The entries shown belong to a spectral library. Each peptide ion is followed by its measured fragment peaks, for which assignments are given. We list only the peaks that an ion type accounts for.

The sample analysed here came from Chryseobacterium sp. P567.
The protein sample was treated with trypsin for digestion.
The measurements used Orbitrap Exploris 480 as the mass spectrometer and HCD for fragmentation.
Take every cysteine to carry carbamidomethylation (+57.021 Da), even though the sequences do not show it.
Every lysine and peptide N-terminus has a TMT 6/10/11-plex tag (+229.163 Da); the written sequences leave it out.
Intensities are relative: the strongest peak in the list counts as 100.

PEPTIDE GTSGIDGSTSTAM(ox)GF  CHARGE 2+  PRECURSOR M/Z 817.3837
m/z:120.080; rel:9.3; label:Imm-F
m/z:177.068; rel:9.8; label:M(ox)G-28 internal
m/z:205.064; rel:27.9; label:M(ox)G internal
m/z:219.080; rel:24.3; label:AM(ox) internal
m/z:223.108; rel:16.3; label:y2
m/z:230.170; rel:29.4; label:tag ion
m/z:306.145; rel:33.1; label:y3-64
m/z:352.131; rel:9.3; label:y3-18
m/z:370.143; rel:55.5; label:y3
m/z:377.181; rel:9.4; label:y4-64
m/z:388.238; rel:9.3; label:b2
m/z:475.269; rel:10.8; label:b3
m/z:532.293; rel:34.4; label:b4
m/z:617.379; rel:17.0; label:a5
m/z:645.377; rel:58.8; label:b5
m/z:760.403; rel:100.0; label:b6
m/z:785.379; rel:21.9; label:prec-64(2+)
m/z:876.461; rel:18.7; label:a8
m/z:886.446; rel:40.0; label:b8-18
m/z:904.455; rel:65.3; label:b8
m/z:977.509; rel:15.3; label:a9
m/z:987.490; rel:19.6; label:b9-18
m/z:1005.504; rel:49.9; label:b9
m/z:1064.536; rel:10.8; label:a10
m/z:1074.527; rel:25.4; label:b10-18
m/z:1092.536; rel:31.2; label:b10
m/z:1175.569; rel:24.1; label:b11-18
m/z:1193.585; rel:26.1; label:b11
m/z:1246.612; rel:12.0; label:b12-18
m/z:1264.621; rel:19.1; label:b12
Probability correct: 99%

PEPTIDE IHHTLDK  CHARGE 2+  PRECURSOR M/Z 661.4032
m/z:110.071; rel:21.8; label:Imm-H
m/z:230.170; rel:100.0; label:tag ion
m/z:239.114; rel:5.1; label:HT internal
m/z:247.130; rel:5.6; label:HH-28 internal
m/z:275.125; rel:20.4; label:HH internal
m/z:315.259; rel:42.0; label:a1
m/z:343.254; rel:68.8; label:b1
m/z:376.276; rel:82.9; label:y1
m/z:412.745; rel:13.3; label:y5-18(2+)
m/z:421.750; rel:14.3; label:y5(2+)
m/z:452.318; rel:16.2; label:a2
m/z:467.225; rel:4.2; label:HTLD internal
m/z:480.313; rel:60.6; label:b2
m/z:481.275; rel:12.5; label:y6-18(2+)
m/z:490.279; rel:24.6; label:y6(2+)
m/z:491.303; rel:23.0; label:y2
m/z:589.377; rel:12.4; label:a3
m/z:604.386; rel:33.1; label:y3
m/z:617.372; rel:26.4; label:b3
m/z:652.398; rel:26.4; label:prec-18(2+)
m/z:687.427; rel:6.2; label:y4-18
m/z:705.434; rel:77.4; label:y4
m/z:718.420; rel:12.6; label:b4
m/z:824.485; rel:8.4; label:y5-18
m/z:831.502; rel:6.9; label:b5
m/z:842.492; rel:69.4; label:y5
m/z:946.531; rel:35.3; label:b6
m/z:961.537; rel:6.1; label:y6-18
m/z:979.550; rel:51.4; label:y6
Probability correct: 99%

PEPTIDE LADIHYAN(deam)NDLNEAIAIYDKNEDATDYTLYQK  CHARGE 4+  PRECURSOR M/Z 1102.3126
m/z:110.071; rel:72.3; label:Imm-H
m/z:136.075; rel:19.4; label:Imm-Y
m/z:230.170; rel:47.3; label:tag ion
m/z:315.130; rel:9.0; label:NEA internal
m/z:376.276; rel:48.6; label:y1
m/z:390.234; rel:87.4; label:b5(2+)
m/z:471.766; rel:37.4; label:b6(2+)
m/z:504.334; rel:37.1; label:y2
m/z:507.285; rel:30.1; label:b7(2+)
m/z:529.318; rel:100.0; label:b3
m/z:564.798; rel:24.7; label:b8(2+)
m/z:621.818; rel:20.2; label:b9(2+)
m/z:642.402; rel:83.0; label:b4
m/z:667.397; rel:49.0; label:y3
m/z:679.333; rel:68.4; label:b10(2+)
m/z:735.876; rel:16.6; label:b11(2+)
m/z:736.372; rel:20.0; label:b11(2+) isotope
m/z:779.463; rel:45.7; label:b5
m/z:784.389; rel:9.6; label:b12-17(2+)
m/z:792.896; rel:27.4; label:b12(2+)
m/z:793.395; rel:35.8; label:b12(2+) isotope
m/z:857.416; rel:47.0; label:b13(2+)
m/z:857.918; rel:57.5; label:b13(2+) isotope
m/z:881.530; rel:16.5; label:y5
m/z:884.422; rel:16.7; label:b14-17(2+)
m/z:892.936; rel:54.4; label:b14(2+)
m/z:942.527; rel:26.5; label:b6
m/z:984.999; rel:10.4; label:b16(2+)
m/z:985.493; rel:16.3; label:b16(2+) isotope
m/z:1013.557; rel:17.9; label:b7
m/z:1024.038; rel:23.7; label:y13(2+)
m/z:1024.542; rel:43.5; label:y13(2+) isotope
m/z:1044.591; rel:26.2; label:y6
m/z:1081.549; rel:11.2; label:y14(2+)
m/z:1128.594; rel:10.9; label:b8
m/z:1163.081; rel:18.4; label:y15(2+)
m/z:1163.587; rel:36.2; label:y15(2+) isotope
m/z:1219.633; rel:16.8; label:y16(2+)
m/z:1220.128; rel:34.9; label:y16(2+) isotope
m/z:1246.640; rel:8.8; label:y17-17(2+)
m/z:1255.145; rel:47.0; label:y17(2+)
m/z:1255.646; rel:83.9; label:y17(2+) isotope
m/z:1260.665; rel:8.8; label:y8
m/z:1311.686; rel:15.7; label:y18(2+)
m/z:1312.188; rel:42.1; label:y18(2+) isotope
m/z:1331.701; rel:12.4; label:y9
m/z:1332.709; rel:16.1; label:y9 isotope
m/z:1347.210; rel:11.6; label:y19(2+)
m/z:1347.707; rel:29.8; label:y19(2+) isotope
m/z:1411.730; rel:8.8; label:y20(2+)
Probability correct: 95%

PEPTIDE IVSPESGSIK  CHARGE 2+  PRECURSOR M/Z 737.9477
m/z:227.102; rel:3.2; label:PE internal
m/z:230.170; rel:100.0; label:tag ion
m/z:315.259; rel:41.9; label:a1
m/z:343.254; rel:86.6; label:b1
m/z:376.275; rel:54.3; label:y1
m/z:414.327; rel:9.8; label:a2
m/z:442.322; rel:65.3; label:b2
m/z:473.773; rel:5.6; label:y7(2+)
m/z:489.360; rel:12.9; label:y2
m/z:501.359; rel:7.0; label:a3
m/z:511.343; rel:4.5; label:b3-18
m/z:529.354; rel:52.2; label:b3
m/z:576.392; rel:8.2; label:y3
m/z:633.413; rel:14.7; label:y4
m/z:720.444; rel:29.9; label:y5
m/z:727.456; rel:2.5; label:a5
m/z:728.941; rel:14.1; label:prec-18(2+)
m/z:755.449; rel:13.9; label:b5
m/z:842.480; rel:5.6; label:b6
m/z:849.486; rel:8.4; label:y6
m/z:899.501; rel:6.7; label:b7
m/z:928.531; rel:4.3; label:y7-18
m/z:946.539; rel:78.5; label:y7
m/z:958.542; rel:3.0; label:a8
m/z:968.527; rel:3.9; label:b8-18
m/z:986.534; rel:14.0; label:b8
m/z:1015.561; rel:4.9; label:y8-18
m/z:1033.571; rel:69.4; label:y8
m/z:1071.623; rel:3.9; label:a9
m/z:1081.607; rel:2.6; label:b9-18
m/z:1099.617; rel:9.7; label:b9
m/z:1114.634; rel:3.3; label:y9-18
m/z:1132.640; rel:61.8; label:y9
Probability correct: 99%

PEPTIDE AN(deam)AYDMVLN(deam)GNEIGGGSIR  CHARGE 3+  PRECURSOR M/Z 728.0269
m/z:136.076; rel:12.6; label:Imm-Y
m/z:175.119; rel:10.5; label:y1
m/z:226.082; rel:2.9; label:NE-18 internal
m/z:230.170; rel:15.7; label:tag ion
m/z:244.093; rel:4.8; label:NE internal
m/z:279.097; rel:2.8; label:YD internal
m/z:287.099; rel:5.0; label:N(deam)GN internal
m/z:301.207; rel:2.8; label:b1
m/z:416.141; rel:6.1; label:N(deam)GNE internal
m/z:416.234; rel:7.9; label:b2
m/z:487.272; rel:10.2; label:b3
m/z:489.279; rel:4.6; label:y5
m/z:546.300; rel:41.0; label:y6
m/z:650.336; rel:8.4; label:b4
m/z:659.383; rel:20.2; label:y7
m/z:765.362; rel:100.0; label:b5
m/z:788.426; rel:8.7; label:y8
m/z:868.404; rel:4.8; label:a6
m/z:896.402; rel:61.7; label:b6
m/z:902.471; rel:5.5; label:y9
m/z:959.490; rel:15.9; label:y10
m/z:967.478; rel:5.1; label:a7
m/z:995.471; rel:22.4; label:b7
m/z:1056.508; rel:2.6; label:y11-18
m/z:1057.494; rel:8.1; label:y11-17
m/z:1074.517; rel:31.6; label:y11
m/z:1108.555; rel:4.0; label:b8
m/z:1169.587; rel:2.6; label:y12-18
m/z:1187.601; rel:16.4; label:y12
Probability correct: 99%